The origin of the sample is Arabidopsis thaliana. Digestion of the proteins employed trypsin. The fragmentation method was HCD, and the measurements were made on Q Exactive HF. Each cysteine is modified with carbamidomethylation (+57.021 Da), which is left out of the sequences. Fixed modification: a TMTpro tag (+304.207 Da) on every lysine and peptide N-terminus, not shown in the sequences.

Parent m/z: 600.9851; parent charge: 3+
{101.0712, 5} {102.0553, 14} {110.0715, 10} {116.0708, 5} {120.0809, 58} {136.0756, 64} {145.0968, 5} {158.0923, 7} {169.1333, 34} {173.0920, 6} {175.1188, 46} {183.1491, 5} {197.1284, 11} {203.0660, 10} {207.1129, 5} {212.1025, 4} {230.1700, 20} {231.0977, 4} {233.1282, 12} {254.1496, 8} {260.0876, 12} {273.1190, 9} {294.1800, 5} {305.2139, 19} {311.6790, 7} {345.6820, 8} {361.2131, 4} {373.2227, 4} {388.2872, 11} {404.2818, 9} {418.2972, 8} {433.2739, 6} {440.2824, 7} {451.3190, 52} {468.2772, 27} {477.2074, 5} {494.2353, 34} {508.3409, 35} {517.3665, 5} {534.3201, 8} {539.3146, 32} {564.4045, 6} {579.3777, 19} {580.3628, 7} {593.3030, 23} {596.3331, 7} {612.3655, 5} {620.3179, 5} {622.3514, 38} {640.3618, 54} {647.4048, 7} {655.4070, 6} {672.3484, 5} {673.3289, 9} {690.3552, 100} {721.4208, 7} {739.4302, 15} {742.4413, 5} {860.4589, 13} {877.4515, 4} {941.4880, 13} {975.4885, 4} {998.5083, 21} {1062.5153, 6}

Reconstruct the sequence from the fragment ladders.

With m/z 600.9851 and charge 3+, the precursor has a neutral mass of 1799.933 Da.

The y ladder begins at 19.018 (water plus a proton) and is read from the C-terminus:
y1 175.1188: +156.1010 = R
y ion 494.2353: +319.1165 = an unassigned stretch
y ion 593.3030: +99.0677 = V
y ion 690.3552: +97.0522 = P
y ion 860.4589: +170.1037 = a gap that fits A + V, or G + L/I (order open)
y ion 975.4885: +115.0296 = D
y ion 1062.5153: +87.0268 = S
Delta mass, final y ion to intact peptide (MH+): 738.43 = an unassigned stretch

The b ladder begins at 1.007 (a proton) and is read from the N-terminus:
b1 468.2772: +467.2699 = Y with the terminal +304.21
b2 539.3146: +71.0374 = A
b3 640.3618: +101.0472 = T
b4 739.4302: +99.0684 = V
b6 941.4880: +202.0578 = a gap that fits A + M, or D + S (order open)
b7 998.5083: +57.0203 = G

Joining the ladders at b 998.5083 and y 690.3552: 113.08 = L/I

Reading, N- to C-terminus: YATVSDGLPV[319.1165]R (unresolved stretches are given as masses). L stands for leucine or isoleucine, which have the same mass.

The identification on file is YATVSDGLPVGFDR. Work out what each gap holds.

319.1165 Da is GFD, whose residues add up to 319.117.
Whole peptide: calculated 1799.938 Da, measured 1799.933.

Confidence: 99%
Explained peaks:
120.0809 → immonium F
136.0756 → immonium Y
145.0968 → internal AT-CO
158.0923 → y(1)-NH3
169.1333 → internal PV-CO
173.0920 → internal AT
175.1188 → y(1)
197.1284 → internal PV
203.0660 → internal SD
254.1496 → internal PVG
260.0876 → internal SDG
273.1190 → y(2)-NH3
305.2139 → tag ion
345.6820 → y(6) 2+
440.2824 → a(1)
468.2772 → b(1)
477.2074 → y(4)-NH3
494.2353 → y(4)
539.3146 → b(2)
593.3030 → y(5)
612.3655 → a(3)
622.3514 → b(3)-H2O
640.3618 → b(3)
672.3484 → y(6)-H2O
673.3289 → y(6)-NH3
690.3552 → y(6)
721.4208 → b(4)-H2O
739.4302 → b(4)
860.4589 → y(8)
941.4880 → b(6)
975.4885 → y(9)
998.5083 → b(7)
1062.5153 → y(10)